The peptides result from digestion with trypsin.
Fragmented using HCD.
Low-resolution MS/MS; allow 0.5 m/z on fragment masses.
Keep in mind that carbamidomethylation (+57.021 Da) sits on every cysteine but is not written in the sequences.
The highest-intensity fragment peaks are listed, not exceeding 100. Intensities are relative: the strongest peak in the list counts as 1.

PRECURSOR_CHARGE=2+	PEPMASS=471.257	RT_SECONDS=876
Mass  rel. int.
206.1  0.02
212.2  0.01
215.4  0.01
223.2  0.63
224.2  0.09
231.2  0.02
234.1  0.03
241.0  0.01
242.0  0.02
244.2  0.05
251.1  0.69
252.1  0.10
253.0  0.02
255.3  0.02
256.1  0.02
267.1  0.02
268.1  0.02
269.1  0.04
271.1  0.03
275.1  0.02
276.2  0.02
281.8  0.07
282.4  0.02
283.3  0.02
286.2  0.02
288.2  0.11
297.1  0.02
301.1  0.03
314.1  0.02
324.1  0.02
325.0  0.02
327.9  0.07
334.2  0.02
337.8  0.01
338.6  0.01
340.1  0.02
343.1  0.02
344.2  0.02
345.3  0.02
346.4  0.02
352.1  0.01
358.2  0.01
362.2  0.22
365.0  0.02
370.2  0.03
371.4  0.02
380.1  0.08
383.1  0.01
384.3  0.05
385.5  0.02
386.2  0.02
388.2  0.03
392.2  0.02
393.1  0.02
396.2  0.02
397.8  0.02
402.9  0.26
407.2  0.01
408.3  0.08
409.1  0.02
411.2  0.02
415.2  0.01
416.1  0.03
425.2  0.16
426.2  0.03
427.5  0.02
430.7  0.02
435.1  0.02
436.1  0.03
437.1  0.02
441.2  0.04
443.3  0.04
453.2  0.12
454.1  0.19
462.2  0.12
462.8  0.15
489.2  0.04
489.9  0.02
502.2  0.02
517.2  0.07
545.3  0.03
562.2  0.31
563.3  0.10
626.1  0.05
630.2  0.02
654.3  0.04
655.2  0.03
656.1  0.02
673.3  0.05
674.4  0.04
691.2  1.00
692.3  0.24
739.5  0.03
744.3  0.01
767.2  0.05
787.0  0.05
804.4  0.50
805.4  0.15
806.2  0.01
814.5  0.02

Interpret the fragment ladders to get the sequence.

At charge 2+, a precursor m/z of 471.257 gives a neutral mass of 940.499 Da.

The y ions, taken from the C-terminus, build up from water plus a proton (19.018):
y2 288.2: +269.2 = a gap that fits L/I + R (order open)
y3 425.2: +137.0 = H
y4 562.2: +137.0 = H
y5 691.2: +129.0 = E
y6 804.4: +113.2 = L/I
Whole peptide (MH+) minus the last y ion: 137.1 = H

From the N-terminus, the b series, with one proton (1.007) as its origin:
b2 251.1: +250.1 = a gap that fits H + L/I, or S + Y (order open)
b3 380.1: +129.0 = E
b4 517.2: +137.1 = H
b5 654.3: +137.1 = H
Last b ion to MH+ minus water: 269.2 = a gap that fits L/I + R (order open)

So far the sequence reads HLEHH{269.2}, with masses in place of the unread parts. Read L as L or I.

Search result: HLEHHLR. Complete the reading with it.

- LR: calculated 269.185, observed 269.2
Peptide mass: 940.499 Da (calculated).

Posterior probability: 99%
Interpreted peaks: y5 691.2; b2 251.1; a2 223.2; y6 804.4; y4 562.2; y6++ 402.9; y5 M+1 692.3; b3-H2O 362.2; y3 425.2; y6 M+1 805.4; precursor-H2O++ 462.2; y2 288.2; y4 M+1 563.3; b3 380.1; b4 517.2; y5-H2O 673.3; b5 654.3; y2-NH3 271.1; y3 M+1 426.2